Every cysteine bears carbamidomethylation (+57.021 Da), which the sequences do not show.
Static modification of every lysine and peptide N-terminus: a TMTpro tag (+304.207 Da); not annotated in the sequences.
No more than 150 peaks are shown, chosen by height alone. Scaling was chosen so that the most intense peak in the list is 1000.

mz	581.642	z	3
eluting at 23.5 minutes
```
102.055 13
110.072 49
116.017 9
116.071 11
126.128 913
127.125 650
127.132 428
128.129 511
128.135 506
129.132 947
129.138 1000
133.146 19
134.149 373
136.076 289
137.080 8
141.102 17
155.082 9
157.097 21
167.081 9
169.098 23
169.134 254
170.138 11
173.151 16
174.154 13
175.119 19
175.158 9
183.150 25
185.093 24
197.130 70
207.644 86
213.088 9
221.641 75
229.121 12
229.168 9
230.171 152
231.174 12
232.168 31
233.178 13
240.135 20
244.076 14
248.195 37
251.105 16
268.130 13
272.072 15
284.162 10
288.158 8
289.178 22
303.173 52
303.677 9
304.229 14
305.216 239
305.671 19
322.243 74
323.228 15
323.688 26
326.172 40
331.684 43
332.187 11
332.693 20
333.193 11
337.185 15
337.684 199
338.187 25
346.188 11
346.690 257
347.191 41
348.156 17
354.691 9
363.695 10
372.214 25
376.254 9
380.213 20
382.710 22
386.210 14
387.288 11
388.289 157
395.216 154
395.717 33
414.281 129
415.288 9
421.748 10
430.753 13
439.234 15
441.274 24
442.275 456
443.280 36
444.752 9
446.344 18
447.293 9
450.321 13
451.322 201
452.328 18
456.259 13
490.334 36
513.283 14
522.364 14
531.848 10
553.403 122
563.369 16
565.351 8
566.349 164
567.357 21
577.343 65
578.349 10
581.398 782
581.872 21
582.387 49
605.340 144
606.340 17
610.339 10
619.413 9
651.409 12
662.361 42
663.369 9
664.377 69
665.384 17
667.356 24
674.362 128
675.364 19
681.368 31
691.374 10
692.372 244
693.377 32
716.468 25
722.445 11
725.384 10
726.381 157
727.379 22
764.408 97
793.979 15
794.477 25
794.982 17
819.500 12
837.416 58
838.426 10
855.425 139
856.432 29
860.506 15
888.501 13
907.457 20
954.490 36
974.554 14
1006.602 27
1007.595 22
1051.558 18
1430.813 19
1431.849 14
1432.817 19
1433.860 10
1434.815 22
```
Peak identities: y1 451.322, y2 566.349, y3 726.381, y3 2+ 363.695, y4 855.425, y5 954.490, b1 442.275, b1 2+ 221.641, b2 605.340, b2 2+ 303.173, b3 692.372, b3 2+ 346.690, b4 2+ 395.216, b5 888.501, b5 2+ 444.752, y3-H2O 2+ 354.691, y4-H2O 837.416, b3-H2O 674.362, b3-H2O 2+ 337.684, b4-H2O 2+ 386.210, a1 414.281, a2 577.343, a3 664.377, SP-CO internal 157.097, SP-H2O internal 167.081, PV-CO internal 169.134, SP internal 185.093, PV internal 197.130, VE internal 229.121, YS internal 251.105, SPV internal 284.162, PVE internal 326.172, YSP internal 348.156, imm E 102.055, imm H 110.072, imm Y 136.076, whole tag 305.216, tag reporter 126.128, tag reporter 127.125, tag reporter 127.132, tag reporter 128.129, tag reporter 128.135, tag reporter 129.132, tag reporter 129.138, tag reporter 133.146, tag reporter 134.149, imm Y isotope 137.080, PV-CO internal isotope 170.138, b2 2+ isotope 303.677, b3-H2O 2+ isotope 338.187, b3 2+ isotope 347.191, b4 2+ isotope 395.717, a1 isotope 415.288, b1 isotope 443.280, y1 isotope 452.328, y2 isotope 567.357, a2 isotope 578.349, b2 isotope 606.340, a3 isotope 665.384, b3-H2O isotope 675.364, b3 isotope 693.377, y3 isotope 727.379, y4-H2O isotope 838.426, y4 isotope 856.432
Peptide call: HYSPVECDK - 99%
Chemical formula: C64[13C]14H121N15[15N]4O23S
Calculated monoisotopic mass: 1741.8955 Da
Share of listed intensity explained: 77%
Bonds covered: 8 of 8
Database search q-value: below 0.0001
Measured neutral mass: 1741.904 Da
Residues whose order the peaks leave open: none

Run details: This sample is of Mus musculus origin. Sample details: material: medial prefrontal cortex. Protein cleavage by trypsin. The instrument in this experiment was Orbitrap Fusion Lumos.